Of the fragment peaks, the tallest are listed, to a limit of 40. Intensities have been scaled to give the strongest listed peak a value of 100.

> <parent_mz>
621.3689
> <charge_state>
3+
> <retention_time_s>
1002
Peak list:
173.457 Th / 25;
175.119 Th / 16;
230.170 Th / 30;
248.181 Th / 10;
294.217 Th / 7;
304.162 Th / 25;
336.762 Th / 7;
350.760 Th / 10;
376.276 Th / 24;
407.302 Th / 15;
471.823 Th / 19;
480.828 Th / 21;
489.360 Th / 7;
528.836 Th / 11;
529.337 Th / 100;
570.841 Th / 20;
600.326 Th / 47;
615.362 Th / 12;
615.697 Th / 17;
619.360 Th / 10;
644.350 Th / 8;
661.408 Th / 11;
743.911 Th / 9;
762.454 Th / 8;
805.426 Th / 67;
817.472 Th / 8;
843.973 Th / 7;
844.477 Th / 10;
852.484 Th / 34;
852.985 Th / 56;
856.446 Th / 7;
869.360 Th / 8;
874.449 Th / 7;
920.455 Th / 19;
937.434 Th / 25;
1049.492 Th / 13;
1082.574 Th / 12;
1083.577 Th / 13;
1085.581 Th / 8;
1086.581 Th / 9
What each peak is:
ion	m/z
y1 +K[+229.1629]	376.28
y3 +NE	619.36
y5 +GE	805.43
y6 +N[+0.9840]	920.46
y7 +E	1049.49
b1++ +[+229.1629]-K[+229.1629]	294.22
b2++ +I	350.76
b3++ +I	407.30
b4++ +E	471.82
b5++ +N[+0.9840]	529.34
b9++	743.91
prec-H2O+++	615.36
prec-NH3+++	615.70
tag ion	230.17
Match: [+229.1629]-K[+229.1629]IIEN[+0.9840]GENEK[+229.1629] (firm)
PTMs: a TMT 6/10/11-plex tag on the N-terminus, a TMT 6/10/11-plex tag on K1, deamidation on N5 and a TMT 6/10/11-plex tag on K10
Theoretical neutral mass: 1861.0765 Da
Precursor mass error: +4.5 ppm
Cleavages seen: 7 of 9
Neutral mass: 1861.085 Da

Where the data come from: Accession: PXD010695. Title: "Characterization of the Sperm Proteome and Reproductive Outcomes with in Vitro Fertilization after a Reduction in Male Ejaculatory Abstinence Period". Organism of origin: Homo sapiens. The sample: material: sperm from semen; clinical group: normal. The protease used was trypsin. Instrument: Orbitrap Fusion, HCD.